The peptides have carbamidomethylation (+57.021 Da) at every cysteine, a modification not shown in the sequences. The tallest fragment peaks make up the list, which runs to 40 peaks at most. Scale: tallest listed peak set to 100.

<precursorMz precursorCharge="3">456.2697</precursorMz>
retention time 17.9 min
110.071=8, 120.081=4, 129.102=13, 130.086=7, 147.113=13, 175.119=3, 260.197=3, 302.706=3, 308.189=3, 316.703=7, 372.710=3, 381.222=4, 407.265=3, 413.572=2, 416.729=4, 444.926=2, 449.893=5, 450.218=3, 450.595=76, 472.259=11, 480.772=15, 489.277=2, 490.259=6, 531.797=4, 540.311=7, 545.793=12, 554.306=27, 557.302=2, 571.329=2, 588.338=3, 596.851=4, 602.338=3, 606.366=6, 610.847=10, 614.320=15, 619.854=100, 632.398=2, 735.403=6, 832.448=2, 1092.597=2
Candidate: KPRIHEAQFIK
P(correct): 0.99
Molecular formula: C63H103N19O15 | Precursor mass error: -0.6 ppm | Cleavages seen: 7 of 10 | Precursor neutral mass: 1365.787 Da | Order not shown by the fragments: R3-H5, A7-Q8
Labelled peaks:
110.071=8 <H immonium>, 120.081=4 <F immonium>, 129.102=13 <y1-H2O+>, 130.086=7 <y1-NH3+>, 147.113=13 <y1+>, 175.119=3 <unassigned>, 260.197=3 <y2+>, 302.706=3 <unassigned>, 308.189=3 <b5-NH3++>, 316.703=7 <b5++>, 372.710=3 <b6-NH3++>, 381.222=4 <b6++>, 407.265=3 <y3+>, 413.572=2 <y10+++>, 416.729=4 <unassigned>, 444.926=2 <unassigned>, 449.893=5 <unassigned>, 450.218=3 <unassigned>, 450.595=76 <p-NH3+++>, 472.259=11 <b8-NH3++>, 480.772=15 <b8++>, 489.277=2 <unassigned>, 490.259=6 <unassigned>, 531.797=4 <unassigned>, 540.311=7 <unassigned>, 545.793=12 <b9-NH3++>, 554.306=27 <b9++>, 557.302=2 <unassigned>, 571.329=2 <y9++>, 588.338=3 <unassigned>, 596.851=4 <unassigned>, 602.338=3 <b10-NH3++>, 606.366=6 <y5+>, 610.847=10 <b10++>, 614.320=15 <unassigned>, 619.854=100 <y10++>, 632.398=2 <b5+>, 735.403=6 <y6+>, 832.448=2 <unassigned>, 1092.597=2 <unassigned>

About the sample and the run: Sample conditions: run type: standard. Fragmentation was done with HCD. These are synthetic peptides, not a digest.